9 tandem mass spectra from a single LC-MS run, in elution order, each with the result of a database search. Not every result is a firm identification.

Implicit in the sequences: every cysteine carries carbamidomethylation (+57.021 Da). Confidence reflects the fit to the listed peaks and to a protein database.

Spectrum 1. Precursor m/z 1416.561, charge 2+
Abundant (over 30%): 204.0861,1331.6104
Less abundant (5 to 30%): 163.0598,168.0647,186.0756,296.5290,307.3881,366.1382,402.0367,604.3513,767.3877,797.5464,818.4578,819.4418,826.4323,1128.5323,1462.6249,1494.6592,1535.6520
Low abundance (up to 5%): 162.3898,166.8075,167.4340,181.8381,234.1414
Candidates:
1. GN(HexNAc2Hex8)MSSLGFTSK picked at isotope +1 (0.90)
What each peak is:
168.0647 → oxonium HexNAc-2H2O
186.0756 → oxonium HexNAc-H2O
204.0861 → oxonium HexNAc
234.1414 → y2
366.1382 → oxonium HexHexNAc
826.4323 → y8
1128.5323 → Y0
1331.6104 → Y1

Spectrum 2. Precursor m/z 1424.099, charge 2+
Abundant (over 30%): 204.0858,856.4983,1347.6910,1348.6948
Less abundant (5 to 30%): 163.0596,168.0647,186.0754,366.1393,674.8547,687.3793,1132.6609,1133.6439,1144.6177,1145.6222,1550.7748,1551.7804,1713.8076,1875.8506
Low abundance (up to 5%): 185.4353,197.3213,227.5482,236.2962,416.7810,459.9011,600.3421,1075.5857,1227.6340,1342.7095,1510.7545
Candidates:
1. IMN(HexNAc2Hex8)VSGGPITR (0.90)
What each peak is:
168.0647 → oxonium HexNAc-2H2O
186.0754 → oxonium HexNAc-H2O
204.0858 → oxonium HexNAc
366.1393 → oxonium HexHexNAc
600.3421 → y6
687.3793 → y7
1144.6177 → Y0
1347.6910 → Y1
1348.6948 → Y1 iso1
1550.7748 → Y2
1551.7804 → Y2 iso1

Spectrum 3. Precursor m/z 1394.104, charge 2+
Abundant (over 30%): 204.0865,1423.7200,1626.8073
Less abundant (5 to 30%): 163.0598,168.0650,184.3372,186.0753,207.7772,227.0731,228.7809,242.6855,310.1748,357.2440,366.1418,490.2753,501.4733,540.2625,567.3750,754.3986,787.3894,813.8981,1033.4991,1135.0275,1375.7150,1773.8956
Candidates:
1. NNSRIAMLR, glycosylated (about 1712 Da of glycan, composition uncertain), taking the precursor as the M+1 isotope peak (0.90)
What each peak is:
168.0650 → oxonium HexNAc-2H2O
186.0753 → oxonium HexNAc-H2O
204.0865 → oxonium HexNAc
366.1418 → oxonium HexHexNAc
490.2753 → y4
787.3894 → b7
813.8981 → Y2+Fuc^2+
1423.7200 → Y1+Fuc
1626.8073 → Y2+Fuc

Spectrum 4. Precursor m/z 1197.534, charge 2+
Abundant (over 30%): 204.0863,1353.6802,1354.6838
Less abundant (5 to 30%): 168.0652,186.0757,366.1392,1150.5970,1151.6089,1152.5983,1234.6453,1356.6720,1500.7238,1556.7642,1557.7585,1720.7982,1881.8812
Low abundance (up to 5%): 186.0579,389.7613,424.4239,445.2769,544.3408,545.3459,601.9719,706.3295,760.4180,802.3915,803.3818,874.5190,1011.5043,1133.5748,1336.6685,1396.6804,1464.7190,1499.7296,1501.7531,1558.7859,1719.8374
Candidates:
1. YN(HexNAc3Hex3Fuc1)LSEVLQGK picked at isotope +2 (0.90)
What each peak is:
168.0652 → oxonium HexNAc-2H2O
186.0757 → oxonium HexNAc-H2O
204.0863 → oxonium HexNAc
366.1392 → oxonium HexHexNAc
445.2769 → y4
544.3408 → y5
545.3459 → y5 iso1
706.3295 → b6
760.4180 → y7
802.3915 → b7-NH3
1150.5970 → Y0
1151.6089 → Y0 iso1
1353.6802 → Y1
1354.6838 → Y1 iso1
1499.7296 → Y1+Fuc
1500.7238 → Y1+Fuc iso1
1556.7642 → Y2
1557.7585 → Y2 iso1

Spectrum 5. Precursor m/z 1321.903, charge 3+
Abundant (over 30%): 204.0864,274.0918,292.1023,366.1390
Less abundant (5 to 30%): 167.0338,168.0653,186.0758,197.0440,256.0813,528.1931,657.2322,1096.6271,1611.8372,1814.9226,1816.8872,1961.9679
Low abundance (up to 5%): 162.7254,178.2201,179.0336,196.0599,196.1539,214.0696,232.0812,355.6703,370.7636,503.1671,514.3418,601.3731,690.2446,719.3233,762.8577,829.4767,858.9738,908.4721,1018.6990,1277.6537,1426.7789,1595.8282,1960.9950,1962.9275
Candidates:
1. AN(HexNAc4Hex5Fuc1NeuAc2)TTQPGIVEGGQVLK picked at isotope +1 (0.90)
What each peak is:
168.0653 → oxonium HexNAc-2H2O
186.0758 → oxonium HexNAc-H2O
204.0864 → oxonium HexNAc
274.0918 → oxonium NeuAc-H2O
292.1023 → oxonium NeuAc
366.1390 → oxonium HexHexNAc
528.1931 → oxonium Hex2HexNAc
601.3731 → y6
657.2322 → oxonium HexHexNAcNeuAc
829.4767 → y8
1096.6271 → y11
1426.7789 → y14
1814.9226 → Y1
1960.9950 → Y1+Fuc

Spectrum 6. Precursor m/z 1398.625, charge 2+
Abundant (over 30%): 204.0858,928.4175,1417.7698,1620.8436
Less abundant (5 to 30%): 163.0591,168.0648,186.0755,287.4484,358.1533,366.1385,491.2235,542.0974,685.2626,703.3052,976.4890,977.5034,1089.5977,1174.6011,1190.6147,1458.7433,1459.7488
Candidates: unknown

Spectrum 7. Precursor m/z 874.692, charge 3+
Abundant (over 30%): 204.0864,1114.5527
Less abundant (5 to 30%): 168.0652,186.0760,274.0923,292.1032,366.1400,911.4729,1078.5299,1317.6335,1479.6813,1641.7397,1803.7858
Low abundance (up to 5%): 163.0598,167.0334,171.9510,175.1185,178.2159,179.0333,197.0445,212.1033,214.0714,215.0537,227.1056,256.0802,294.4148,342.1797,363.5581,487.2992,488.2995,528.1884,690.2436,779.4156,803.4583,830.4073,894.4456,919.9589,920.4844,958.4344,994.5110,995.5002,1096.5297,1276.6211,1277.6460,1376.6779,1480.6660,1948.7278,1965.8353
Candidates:
1. PANGTSPQR carrying about 1695 Da of N-glycan of unsettled composition (0.90)
What each peak is:
168.0652 → oxonium HexNAc-2H2O
175.1185 → y1
186.0760 → oxonium HexNAc-H2O
204.0864 → oxonium HexNAc
274.0923 → oxonium NeuAc-H2O
292.1032 → oxonium NeuAc
366.1400 → oxonium HexHexNAc
528.1884 → oxonium Hex2HexNAc
830.4073 → y8
1276.6211 → Y1+Fuc
1479.6813 → Y2+Fuc

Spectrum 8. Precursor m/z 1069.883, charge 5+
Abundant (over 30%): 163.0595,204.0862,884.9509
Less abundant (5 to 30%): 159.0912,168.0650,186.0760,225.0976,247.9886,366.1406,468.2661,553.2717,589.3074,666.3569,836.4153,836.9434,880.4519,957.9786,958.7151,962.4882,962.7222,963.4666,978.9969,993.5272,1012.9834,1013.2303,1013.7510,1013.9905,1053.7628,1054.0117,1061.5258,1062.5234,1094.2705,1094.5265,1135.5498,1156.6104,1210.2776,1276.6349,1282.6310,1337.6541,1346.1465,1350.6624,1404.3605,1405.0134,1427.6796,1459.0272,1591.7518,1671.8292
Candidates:
1. HSTINIVDIYPMMCHILGLKPHPNN(HexNAc2Hex8)GTFGHTK (0.90)
What each peak is:
168.0650 → oxonium HexNAc-2H2O
186.0760 → oxonium HexNAc-H2O
204.0862 → oxonium HexNAc
225.0976 → b2
366.1406 → oxonium HexHexNAc
553.2717 → b5
589.3074 → y5
666.3569 → b6
880.4519 → b8
963.4666 → b16^2+
993.5272 → b9
1156.6104 → b10
1282.6310 → Y1^3+
1404.3605 → Y3^3+

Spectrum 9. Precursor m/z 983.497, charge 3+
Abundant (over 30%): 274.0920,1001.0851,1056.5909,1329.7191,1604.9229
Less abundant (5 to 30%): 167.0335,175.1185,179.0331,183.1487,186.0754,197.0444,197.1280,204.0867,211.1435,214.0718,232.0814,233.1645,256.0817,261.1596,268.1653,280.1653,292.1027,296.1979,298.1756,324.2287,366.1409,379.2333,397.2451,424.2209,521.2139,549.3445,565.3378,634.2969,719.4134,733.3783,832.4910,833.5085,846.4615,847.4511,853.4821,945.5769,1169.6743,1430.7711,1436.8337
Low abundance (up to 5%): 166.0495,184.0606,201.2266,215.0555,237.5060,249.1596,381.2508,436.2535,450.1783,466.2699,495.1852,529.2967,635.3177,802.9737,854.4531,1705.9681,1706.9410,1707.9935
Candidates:
1. VPVT(O-HexNAc1Hex1NeuAc2)PAPAVIPILVIACDR (0.90)
What each peak is:
175.1185 → y1
183.1487 → IP-CO internal
186.0754 → oxonium HexNAc-H2O
197.1280 → b2
204.0867 → oxonium HexNAc
211.1435 → IP internal
268.1653 → PAV internal
274.0920 → oxonium NeuAc-H2O
280.1653 → PVT-H2O internal
292.1027 → oxonium NeuAc
296.1979 → b3
298.1756 → PVT internal
324.2287 → IPI internal
366.1409 → oxonium HexHexNAc
379.2333 → b4-H2O
381.2508 → PAVI internal
397.2451 → b4
436.2535 → PAPAV internal
450.1783 → y3
466.2699 → PVTPA internal
521.2139 → y4
549.3445 → PAPAVI internal
565.3378 → b6
634.2969 → y5
733.3783 → y6
802.9737 → y15^2+
832.4910 → b9
846.4615 → y7
853.4821 → y16^2+
945.5769 → b10
1001.0851 → Y0^2+
1056.5909 → y9
1169.6743 → y10
1436.8337 → y13
1604.9229 → y15
1705.9681 → y16

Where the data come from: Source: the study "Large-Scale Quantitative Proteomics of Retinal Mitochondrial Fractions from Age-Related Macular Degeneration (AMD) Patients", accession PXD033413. Origin (species): Homo sapiens. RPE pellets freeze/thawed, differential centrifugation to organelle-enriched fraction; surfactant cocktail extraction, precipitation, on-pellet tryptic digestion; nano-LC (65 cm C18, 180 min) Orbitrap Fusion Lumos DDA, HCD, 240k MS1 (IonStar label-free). Recorded for this sample: material: retinal pigment epithelium, organelle-enriched fraction; clinical group: early AMD (Minnesota Grading System stage 2). The proteins underwent trypsin digestion. Instrument | Orbitrap Fusion Lumos.